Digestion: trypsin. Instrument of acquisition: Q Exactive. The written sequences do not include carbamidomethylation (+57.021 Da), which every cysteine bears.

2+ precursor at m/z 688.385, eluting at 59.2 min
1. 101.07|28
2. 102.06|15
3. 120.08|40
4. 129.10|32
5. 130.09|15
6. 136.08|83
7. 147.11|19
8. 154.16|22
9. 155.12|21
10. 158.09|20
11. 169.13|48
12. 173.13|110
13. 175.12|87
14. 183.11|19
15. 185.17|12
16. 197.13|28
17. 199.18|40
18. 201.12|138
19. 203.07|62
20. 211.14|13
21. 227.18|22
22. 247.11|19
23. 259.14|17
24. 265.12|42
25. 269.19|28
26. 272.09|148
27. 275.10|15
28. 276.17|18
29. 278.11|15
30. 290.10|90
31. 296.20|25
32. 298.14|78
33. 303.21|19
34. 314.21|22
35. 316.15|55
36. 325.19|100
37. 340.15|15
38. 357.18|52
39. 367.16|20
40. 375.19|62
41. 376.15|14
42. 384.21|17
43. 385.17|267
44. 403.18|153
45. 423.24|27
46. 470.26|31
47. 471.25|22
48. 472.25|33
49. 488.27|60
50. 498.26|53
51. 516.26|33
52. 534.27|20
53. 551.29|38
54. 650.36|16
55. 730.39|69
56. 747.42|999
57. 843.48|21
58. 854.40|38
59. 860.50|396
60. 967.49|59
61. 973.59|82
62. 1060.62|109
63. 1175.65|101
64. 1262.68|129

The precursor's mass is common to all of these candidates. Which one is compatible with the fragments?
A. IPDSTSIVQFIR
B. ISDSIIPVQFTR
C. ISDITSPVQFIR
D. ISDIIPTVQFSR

B.

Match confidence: very strong
Labelled peaks:
- 101.07: imm. Q
- 120.08: imm. F
- 158.09: y1-NH3
- 169.13: internal-PV-CO
- 173.13: a2
- 175.12: y1
- 183.11: b2-H2O
- 197.13: internal-PV
- 199.18: internal-II-CO
- 201.12: b2
- 203.07: internal-SD
- 211.14: internal-IP
- 227.18: internal-II
- 259.14: y2-NH3
- 272.09: internal-SDS-H2O
- 276.17: y2
- 290.10: internal-SDS
- 296.20: internal-SII-H2O
- 298.14: b3-H2O
- 314.21: internal-SII
- 316.15: b3
- 325.19: internal-PVQ
- 375.19: a4
- 385.17: b4-H2O
- 403.18: b4
- 423.24: y3
- 472.25: internal-PVQF
- 488.27: a5
- 498.26: b5-H2O
- 516.26: b5
- 534.27: y4-NH3
- 551.29: y4
- 650.36: y5
- 730.39: y6-NH3
- 747.42: y6
- 843.48: y7-NH3
- 860.50: y7
- 973.59: y8
- 1060.62: y9
- 1175.65: y10
- 1262.68: y11